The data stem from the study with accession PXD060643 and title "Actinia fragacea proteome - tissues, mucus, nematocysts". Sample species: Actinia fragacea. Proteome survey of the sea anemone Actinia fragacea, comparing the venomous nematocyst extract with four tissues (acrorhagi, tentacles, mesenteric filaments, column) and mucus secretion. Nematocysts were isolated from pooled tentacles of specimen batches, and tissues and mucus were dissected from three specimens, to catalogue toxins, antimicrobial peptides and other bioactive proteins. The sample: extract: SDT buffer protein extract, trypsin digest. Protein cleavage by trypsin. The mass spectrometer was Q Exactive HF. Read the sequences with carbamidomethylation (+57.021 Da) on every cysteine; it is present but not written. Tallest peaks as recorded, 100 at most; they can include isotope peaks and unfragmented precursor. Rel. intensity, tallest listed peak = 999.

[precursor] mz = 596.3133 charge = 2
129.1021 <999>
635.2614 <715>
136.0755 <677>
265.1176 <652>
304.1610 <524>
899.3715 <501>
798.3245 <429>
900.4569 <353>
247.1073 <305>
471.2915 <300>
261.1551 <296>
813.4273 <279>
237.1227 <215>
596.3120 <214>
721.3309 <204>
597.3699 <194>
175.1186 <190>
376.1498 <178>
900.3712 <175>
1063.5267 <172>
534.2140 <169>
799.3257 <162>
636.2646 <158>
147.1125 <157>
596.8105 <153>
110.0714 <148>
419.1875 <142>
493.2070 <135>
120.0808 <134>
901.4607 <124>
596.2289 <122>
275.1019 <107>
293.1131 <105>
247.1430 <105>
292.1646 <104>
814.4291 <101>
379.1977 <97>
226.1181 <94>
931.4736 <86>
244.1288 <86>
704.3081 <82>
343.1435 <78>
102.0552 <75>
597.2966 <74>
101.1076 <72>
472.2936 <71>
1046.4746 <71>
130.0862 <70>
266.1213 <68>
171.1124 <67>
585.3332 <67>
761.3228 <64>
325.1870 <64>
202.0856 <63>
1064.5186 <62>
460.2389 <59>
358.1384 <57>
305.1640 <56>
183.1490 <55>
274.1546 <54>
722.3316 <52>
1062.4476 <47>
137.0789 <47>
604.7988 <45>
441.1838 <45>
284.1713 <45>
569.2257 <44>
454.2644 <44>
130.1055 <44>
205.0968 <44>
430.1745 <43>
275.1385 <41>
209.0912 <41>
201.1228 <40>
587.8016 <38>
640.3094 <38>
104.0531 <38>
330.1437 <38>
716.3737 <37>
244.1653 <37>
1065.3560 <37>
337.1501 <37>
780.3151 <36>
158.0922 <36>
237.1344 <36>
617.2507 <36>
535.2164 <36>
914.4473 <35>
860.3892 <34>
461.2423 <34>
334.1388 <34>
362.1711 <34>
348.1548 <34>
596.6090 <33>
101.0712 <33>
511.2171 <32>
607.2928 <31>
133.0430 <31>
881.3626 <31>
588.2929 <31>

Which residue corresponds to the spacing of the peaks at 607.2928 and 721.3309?
The residue matching the gap of 114.0381 is asparagine (N), residue mass 114.0429.

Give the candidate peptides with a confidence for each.
  KYSPMNPINK - 0.99

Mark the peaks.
{"147.1125": "y1", "261.1551": "y2", "471.2915": "y4", "585.3332": "y5", "716.3737": "y6", "813.4273": "y7", "900.4569": "y8", "1063.5267": "y9", "292.1646": "b2", "379.1977": "b3", "607.2928": "b5", "721.3309": "b6", "931.4736": "b8", "129.1021": "y1-H2O", "130.0862": "y1-NH3", "244.1288": "y2-NH3", "454.2644": "y4-NH3", "274.1546": "b2-H2O", "275.1385": "b2-NH3", "362.1711": "b3-NH3", "704.3081": "b6-NH3", "914.4473": "b8-NH3", "101.1076": "a1", "587.8016": "prec-NH3(2+)", "596.3120": "prec(2+)", "325.1870": "internal-NPI", "330.1437": "internal-YSP-H2O", "343.1435": "internal-PMN", "348.1548": "internal-YSP", "430.1745": "internal-SPMN", "104.0531": "imm. M", "136.0755": "imm. Y", "130.1055": "y1-H2O iso1", "137.0789": "imm. Y iso1", "472.2936": "y4 iso1", "596.8105": "prec(2+) iso1", "722.3316": "b6 iso1", "814.4291": "y7 iso1", "901.4607": "y8 iso1"}

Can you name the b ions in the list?
b2, b3, b5, b6 and b8.

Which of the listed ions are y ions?
y1, y2, y4, y5, y6, y7, y8 and y9.